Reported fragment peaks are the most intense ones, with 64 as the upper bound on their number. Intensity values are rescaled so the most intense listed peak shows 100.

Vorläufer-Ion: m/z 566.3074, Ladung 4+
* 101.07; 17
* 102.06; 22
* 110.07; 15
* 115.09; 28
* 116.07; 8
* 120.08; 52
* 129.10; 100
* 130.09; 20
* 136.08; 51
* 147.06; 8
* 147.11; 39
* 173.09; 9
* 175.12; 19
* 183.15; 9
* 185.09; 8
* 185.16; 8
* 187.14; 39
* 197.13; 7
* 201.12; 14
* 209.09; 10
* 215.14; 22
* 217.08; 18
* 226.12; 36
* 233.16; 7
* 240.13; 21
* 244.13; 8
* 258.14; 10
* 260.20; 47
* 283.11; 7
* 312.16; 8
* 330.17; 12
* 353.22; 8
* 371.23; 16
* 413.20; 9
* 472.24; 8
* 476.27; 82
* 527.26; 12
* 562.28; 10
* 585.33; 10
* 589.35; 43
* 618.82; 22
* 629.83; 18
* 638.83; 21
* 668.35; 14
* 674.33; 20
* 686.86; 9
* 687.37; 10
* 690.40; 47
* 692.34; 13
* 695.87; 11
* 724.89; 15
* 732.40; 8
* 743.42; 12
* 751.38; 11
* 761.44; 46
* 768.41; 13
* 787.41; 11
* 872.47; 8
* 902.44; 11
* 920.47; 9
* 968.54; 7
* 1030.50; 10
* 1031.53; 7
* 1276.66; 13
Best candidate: EKLC(+71.04)FLDKVEPQATISEIK, 75%; something unlisted, 25%
Measured neutral mass: 2261.200 Da
Annotation: 129.10 y1-H2O, 476.27 y4, 120.08 imm F, 690.40 y6, 260.20 y2, 761.44 y7, 589.35 y5, 187.14 internal-TI-CO, 147.11 y1, 226.12 internal-PQ, 102.06 a1, 215.14 internal-TI, 240.13 b2-H2O, 638.83 b10^2+, 674.33 b5-H2O, 130.09 y1-NH3, 217.08 internal-SE, 629.83 b10-H2O^2+, 101.07 imm Q, 371.23 b3, 668.35 b17^3+, 201.12 internal-IS, 1276.66 b10, 692.34 b5, 527.26 b4-H2O, 330.17 internal-ISE, 743.42 y7-H2O, 902.44 b7-H2O, 751.38 b12^2+, 787.41 b6-H2O, 687.37 b11^2+, 258.14 b2, 173.09 internal-AT, 920.47 b7, 872.47 y8-NH3, 472.24 internal-DKVE, 244.13 internal-DK, 353.22 b3-H2O, 312.16 internal-ISE-H2O, 968.54 y9-H2O, 1031.53 b8-NH3, 197.13 internal-TI-H2O

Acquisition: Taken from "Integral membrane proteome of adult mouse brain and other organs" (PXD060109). Sample organism: Mus musculus. The digesting enzyme was trypsin.